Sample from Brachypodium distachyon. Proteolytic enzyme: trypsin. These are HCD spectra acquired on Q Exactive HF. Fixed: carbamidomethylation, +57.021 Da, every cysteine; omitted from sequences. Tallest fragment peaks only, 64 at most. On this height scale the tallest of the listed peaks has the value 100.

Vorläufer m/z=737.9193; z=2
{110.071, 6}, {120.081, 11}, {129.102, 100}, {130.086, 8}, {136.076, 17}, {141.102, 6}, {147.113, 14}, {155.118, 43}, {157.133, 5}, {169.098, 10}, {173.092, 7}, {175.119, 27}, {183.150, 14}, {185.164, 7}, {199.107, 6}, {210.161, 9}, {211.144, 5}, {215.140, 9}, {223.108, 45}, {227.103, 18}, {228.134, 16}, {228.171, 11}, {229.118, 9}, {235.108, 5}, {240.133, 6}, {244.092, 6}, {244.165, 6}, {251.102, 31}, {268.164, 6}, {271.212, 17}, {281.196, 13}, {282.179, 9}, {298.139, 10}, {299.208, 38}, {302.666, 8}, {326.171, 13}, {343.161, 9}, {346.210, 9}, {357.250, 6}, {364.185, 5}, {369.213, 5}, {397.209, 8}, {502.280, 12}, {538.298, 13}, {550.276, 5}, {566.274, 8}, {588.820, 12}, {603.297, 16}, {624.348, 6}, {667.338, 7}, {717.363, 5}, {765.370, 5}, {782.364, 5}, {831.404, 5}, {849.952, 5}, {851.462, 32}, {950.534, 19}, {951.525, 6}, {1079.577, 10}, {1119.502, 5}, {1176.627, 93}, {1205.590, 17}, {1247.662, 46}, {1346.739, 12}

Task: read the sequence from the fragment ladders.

Neutral mass 1473.824 Da (precursor m/z 737.9193, 2+).

Beginning at water plus a proton (19.018), read the y ions from the C-terminus:
y1 175.119: +156.101 = R
y? 538.298: +363.179 = a stretch that the mass alone does not identify
y? 667.338: +129.040 = E
y? 851.462: +184.124 = a gap that may be A + L/I (this step gives no order)
y? 950.534: +99.072 = V
y? 1079.577: +129.043 = E
y? 1176.627: +97.050 = P
y? 1247.662: +71.035 = A
y? 1346.739: +99.077 = V
From the last y ion up to MH+: 128.09 = K

b-ion series, N-terminus onward, starting at 1.007 (a proton):
b2 228.171: +227.164 = a gap that may be K + V (this step gives no order)
b3 299.208: +71.037 = A

What the steps support is KVAPEV[184.124]E[363.179]R; they leave the rest open.

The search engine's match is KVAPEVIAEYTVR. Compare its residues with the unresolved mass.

IA weighs 184.121, for the gap of 184.124.
YTV weighs 363.179, for the gap of 363.179.
Whole peptide: calculated 1473.819 Da, measured 1473.824.

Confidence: 99%
What each peak is: 175.119: y1, 538.298: y4, 667.338: y5, 851.462: y7, 950.534: y8, 1079.577: y9, 1176.627: y10, 588.820: y10(2+), 1247.662: y11, 1346.739: y12, 228.171: b2, 299.208: b3, 210.161: b2-18, 211.144: b2-17, 281.196: b3-18, 282.179: b3-17, 271.212: a3, 141.102: internal-AP-28, 169.098: internal-AP, 199.107: internal-PE-28, 227.103: internal-PE, 229.118: internal-EV, 268.164: internal-VAP, 298.139: internal-APE, 326.171: internal-PEV, 364.185: internal-YTV, 397.209: internal-VAPE, 136.076: imm. Y